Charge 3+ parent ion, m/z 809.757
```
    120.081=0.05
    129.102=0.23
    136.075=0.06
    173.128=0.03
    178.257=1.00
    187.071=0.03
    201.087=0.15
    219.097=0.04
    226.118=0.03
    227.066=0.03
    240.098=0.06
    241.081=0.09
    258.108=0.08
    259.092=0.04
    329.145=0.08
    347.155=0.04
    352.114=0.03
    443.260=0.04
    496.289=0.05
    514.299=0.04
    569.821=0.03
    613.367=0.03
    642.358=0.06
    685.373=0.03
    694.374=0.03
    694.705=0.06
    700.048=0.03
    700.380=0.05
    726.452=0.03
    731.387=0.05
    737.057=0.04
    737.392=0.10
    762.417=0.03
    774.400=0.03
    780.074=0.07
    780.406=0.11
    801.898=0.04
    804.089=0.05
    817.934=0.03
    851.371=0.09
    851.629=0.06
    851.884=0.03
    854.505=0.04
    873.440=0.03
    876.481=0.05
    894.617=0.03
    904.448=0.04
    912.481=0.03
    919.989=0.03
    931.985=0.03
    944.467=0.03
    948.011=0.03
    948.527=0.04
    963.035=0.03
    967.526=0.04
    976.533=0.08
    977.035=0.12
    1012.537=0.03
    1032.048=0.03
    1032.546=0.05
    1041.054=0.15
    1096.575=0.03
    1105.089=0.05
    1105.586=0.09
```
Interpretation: ADKKAVIQHFQEKVESLEQEA
Chance of being right: 0.99
Mods: none; Monoisotopic mass: 2426.2442 Da; Explained intensity: 32%; Bond coverage: 14 of 20; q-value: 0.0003; Protein: Amyloid-beta precursor protein (APP, P05067); Organism: Homo sapiens; Neutral mass: 2426.249 Da
Fragment matches:
```
    120.081=0.05 Imm-F
    129.102=0.23 none
    136.075=0.06 none
    173.128=0.03 none
    178.257=1.00 none
    187.071=0.03 b2
    201.087=0.15 y2-H2O
    219.097=0.04 y2
    226.118=0.03 none
    227.066=0.03 none
    240.098=0.06 none
    241.081=0.09 none
    258.108=0.08 none
    259.092=0.04 none
    329.145=0.08 y3-H2O
    347.155=0.04 y3
    352.114=0.03 none
    443.260=0.04 b4
    496.289=0.05 b9²⁺
    514.299=0.04 b5
    569.821=0.03 b10²⁺
    613.367=0.03 b6
    642.358=0.06 none
    685.373=0.03 none
    694.374=0.03 none
    694.705=0.06 none
    700.048=0.03 none
    700.380=0.05 none
    726.452=0.03 b7
    731.387=0.05 none
    737.057=0.04 none
    737.392=0.10 none
    762.417=0.03 b13²⁺
    774.400=0.03 none
    780.074=0.07 none
    780.406=0.11 none
    801.898=0.04 none
    804.089=0.05 none
    817.934=0.03 none
    851.371=0.09 none
    851.629=0.06 none
    851.884=0.03 none
    854.505=0.04 b8
    873.440=0.03 none
    876.481=0.05 b15²⁺
    894.617=0.03 none
    904.448=0.04 none
    912.481=0.03 none
    919.989=0.03 b16²⁺
    931.985=0.03 none
    944.467=0.03 none
    948.011=0.03 none
    948.527=0.04 none
    963.035=0.03 none
    967.526=0.04 b17-H2O²⁺
    976.533=0.08 b17²⁺
    977.035=0.12 b17²⁺+i
    1012.537=0.03 none
    1032.048=0.03 b18-H2O²⁺
    1032.546=0.05 b18-NH3²⁺
    1041.054=0.15 b18²⁺
    1096.575=0.03 b19-NH3²⁺
    1105.089=0.05 b19²⁺
    1105.586=0.09 b19²⁺+i
```

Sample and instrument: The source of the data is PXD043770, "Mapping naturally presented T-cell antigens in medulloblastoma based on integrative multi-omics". Source organism: Homo sapiens. The sample: material: brain tumor tissue; clinical group: medulloblastoma; extract: HLA class II immunoprecipitation (Tü39 and L243). Protease: none. The spectra come from Orbitrap Fusion Lumos, and fragmentation was by HCD.